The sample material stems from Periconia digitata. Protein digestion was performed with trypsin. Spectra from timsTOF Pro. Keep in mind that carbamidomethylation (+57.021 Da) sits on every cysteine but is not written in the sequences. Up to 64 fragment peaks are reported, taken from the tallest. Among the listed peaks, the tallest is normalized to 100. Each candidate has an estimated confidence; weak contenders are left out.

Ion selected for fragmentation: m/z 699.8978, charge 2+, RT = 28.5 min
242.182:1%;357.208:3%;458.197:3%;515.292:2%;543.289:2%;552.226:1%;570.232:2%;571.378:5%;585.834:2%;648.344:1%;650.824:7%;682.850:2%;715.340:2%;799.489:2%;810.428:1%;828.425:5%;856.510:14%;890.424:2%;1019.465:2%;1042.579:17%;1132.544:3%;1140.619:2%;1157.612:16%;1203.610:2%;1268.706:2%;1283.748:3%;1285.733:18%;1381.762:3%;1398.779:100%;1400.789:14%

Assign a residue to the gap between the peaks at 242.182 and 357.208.
Here the gap is 115.026, a match for aspartate (D) with its residue mass of 115.027.

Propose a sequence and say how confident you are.
IKDWGVEPITLK, 99%

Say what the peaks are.
y5 at 571.378; y7 at 799.489; y8 at 856.510; y9 at 1042.579; y10 at 1157.612; y11 at 1285.733; b2 at 242.182; b3 at 357.208; b4 at 543.289; b7 at 828.425; y11-17 at 1268.706; b7-18 at 810.428; a4 at 515.292; int DWGV at 458.197